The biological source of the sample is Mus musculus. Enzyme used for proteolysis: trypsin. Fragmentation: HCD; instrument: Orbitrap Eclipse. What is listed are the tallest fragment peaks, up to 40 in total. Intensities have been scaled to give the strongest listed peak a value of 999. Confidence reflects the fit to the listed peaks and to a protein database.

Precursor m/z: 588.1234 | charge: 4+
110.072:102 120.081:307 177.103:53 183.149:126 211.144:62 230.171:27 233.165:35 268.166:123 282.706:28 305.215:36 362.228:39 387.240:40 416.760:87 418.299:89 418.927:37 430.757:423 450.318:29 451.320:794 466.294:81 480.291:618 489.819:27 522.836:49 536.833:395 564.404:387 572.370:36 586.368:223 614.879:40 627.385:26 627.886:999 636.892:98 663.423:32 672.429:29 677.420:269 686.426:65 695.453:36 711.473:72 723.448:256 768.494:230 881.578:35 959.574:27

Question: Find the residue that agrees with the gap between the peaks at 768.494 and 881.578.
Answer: gap=113.084; residue=leucine or isoleucine (L/I); residue mass=113.084

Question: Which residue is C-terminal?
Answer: Lysine, written K.

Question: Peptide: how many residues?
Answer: A total of 16 residues.

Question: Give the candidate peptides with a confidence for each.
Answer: (tmtpro)-LPAHHVIVTVPLGFLK(tmtpro) (0.99)

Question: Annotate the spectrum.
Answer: b9-H2O^2 at 627.886; y1 at 451.320; b6^2 at 480.291; b5^2 at 430.757; b7^2 at 536.833; y2 at 564.404; imm F at 120.081; b10-H2O^2 at 677.420; b4 at 723.448; y4 at 768.494; b8^2 at 586.368; int. PL-CO at 183.149; int. PLG at 268.166; imm H at 110.072; b9^2 at 636.892; b1 at 418.299; y3 at 711.473; b10^2 at 686.426; int. PL at 211.144; b4^2 at 362.228; a4 at 695.453; cleaved tag at 305.215; y5 at 881.578; y2^2 at 282.706; b6 at 959.574; y6^2 at 489.819

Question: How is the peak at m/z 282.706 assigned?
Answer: At m/z 282.706: y2^2, corresponding to the last 2 residues (LK), charge 2+.